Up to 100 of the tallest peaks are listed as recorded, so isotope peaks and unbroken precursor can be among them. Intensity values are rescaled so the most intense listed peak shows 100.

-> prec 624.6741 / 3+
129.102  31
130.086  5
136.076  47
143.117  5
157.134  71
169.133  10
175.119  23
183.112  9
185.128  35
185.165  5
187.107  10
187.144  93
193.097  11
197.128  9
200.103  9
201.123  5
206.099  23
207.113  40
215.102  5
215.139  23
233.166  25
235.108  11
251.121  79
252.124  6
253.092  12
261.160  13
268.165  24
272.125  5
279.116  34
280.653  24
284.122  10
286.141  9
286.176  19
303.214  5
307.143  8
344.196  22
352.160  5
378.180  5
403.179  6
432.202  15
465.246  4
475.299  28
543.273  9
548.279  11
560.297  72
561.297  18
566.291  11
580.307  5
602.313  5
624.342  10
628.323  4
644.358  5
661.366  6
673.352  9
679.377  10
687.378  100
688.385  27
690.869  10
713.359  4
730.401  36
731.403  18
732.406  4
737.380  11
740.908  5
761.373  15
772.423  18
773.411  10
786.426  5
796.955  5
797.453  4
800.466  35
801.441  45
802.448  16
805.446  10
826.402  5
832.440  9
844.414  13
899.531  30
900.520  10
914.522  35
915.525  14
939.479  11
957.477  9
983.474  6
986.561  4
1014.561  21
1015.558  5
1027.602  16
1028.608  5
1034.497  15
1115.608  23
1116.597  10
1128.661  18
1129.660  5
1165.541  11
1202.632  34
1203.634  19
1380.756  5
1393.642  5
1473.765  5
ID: AITIGDVSTDVLPDATKR (prob. 0.99)
Modifications: none
Molecular formula: C80H138N22O29
Monoisotopic mass: 1871.0000 Da
Mass error: +0.2 ppm
Explained intensity: 33%
Cleavages seen: 12 of 17
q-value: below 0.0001
Protein match: Di-N-acetylchitobiase (DPMN_062221, A0A9D4HJ44)
Species: Dreissena polymorpha
Assigned peaks:
- 157.134: a2
- 175.119: y1
- 185.128: b2
- 268.165: b3-18
- 272.125: internal-GDV
- 284.122: internal-PDA
- 286.141: internal-IGD
- 286.176: b3
- 303.214: y2
- 344.196: y6^2
- 403.179: internal-DVST
- 475.299: y4
- 687.378: y6
- 688.385: y6+i
- 737.380: y14^2
- 800.466: y7
- 899.531: y8
- 1014.561: y9
- 1015.558: y9+i
- 1115.608: y10
- 1202.632: y11
- 1203.634: y11+i
- 1473.765: y14
Looks chimeric with: MFIVDHTILAGLPC(cam)RK (3+), giving b2 279.116, y4 560.297, y6 730.401, y7 801.441, y8 914.522, y9 1027.602, y10 1128.661

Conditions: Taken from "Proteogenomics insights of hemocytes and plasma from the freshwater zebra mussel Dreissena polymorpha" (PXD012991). Organism: Dreissena polymorpha. Proteolysis: trypsin. The spectra were recorded on Q Exactive.